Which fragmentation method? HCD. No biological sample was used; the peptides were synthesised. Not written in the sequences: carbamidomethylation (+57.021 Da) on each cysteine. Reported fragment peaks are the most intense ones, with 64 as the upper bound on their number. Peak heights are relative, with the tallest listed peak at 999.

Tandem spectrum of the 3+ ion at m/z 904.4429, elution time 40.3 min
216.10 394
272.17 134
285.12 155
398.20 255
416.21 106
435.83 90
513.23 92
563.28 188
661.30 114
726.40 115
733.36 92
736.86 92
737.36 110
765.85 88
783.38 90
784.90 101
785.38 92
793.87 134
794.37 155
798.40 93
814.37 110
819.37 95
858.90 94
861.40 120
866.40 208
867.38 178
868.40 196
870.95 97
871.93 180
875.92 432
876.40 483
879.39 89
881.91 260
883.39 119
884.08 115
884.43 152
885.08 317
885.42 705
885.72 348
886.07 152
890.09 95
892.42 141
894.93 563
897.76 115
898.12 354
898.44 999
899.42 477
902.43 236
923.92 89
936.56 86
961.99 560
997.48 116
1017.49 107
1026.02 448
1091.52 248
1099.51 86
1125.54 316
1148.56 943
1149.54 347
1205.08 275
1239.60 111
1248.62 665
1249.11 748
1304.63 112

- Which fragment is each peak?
  1125.54 -> y9+; 563.28 -> y9++; 1239.60 -> y10+ +N; 961.99 -> y16++; 1026.02 -> y17++ +Q; 1091.52 -> y18++ +M; 1148.56 -> y19++ +N; 1205.08 -> y20++ +I; 1248.62 -> y21++ +S; 216.10 -> b2+ +NT; 416.21 -> b4+ +SI; 661.30 -> b6+ +NM; 902.43 -> b8+ +QL; 736.86 -> b13++; 793.87 -> b14++ +N; 923.92 -> b16++ +PY; 997.48 -> b17++ +F; 1017.49 -> y17-NH3++; 285.12 -> b3-H2O+; 398.20 -> b4-H2O+; 513.23 -> b5-NH3+; 884.43 -> b8-H2O+; 885.42 -> b8-NH3+; 785.38 -> b14-NH3++; 898.44 -> precursor-H2O+++; 737.36 -> b13++ isotope; 794.37 -> b14++ isotope

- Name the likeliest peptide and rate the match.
  NTSINMQLPSRETNPYFNSLEQK
Estimated probability: 0.99
Runners-up: n/a

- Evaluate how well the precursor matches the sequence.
  Calculated m/z 904.4413 implies an error of +1.8 ppm.

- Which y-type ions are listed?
  y9, y10, y16, y17, y18, y19, y20 and y21.

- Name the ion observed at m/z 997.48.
  Ion: b17++. m/z: 997.48. Corresponds to the first 17 residues (NTSINMQLPSRETNPYF), charge 2+.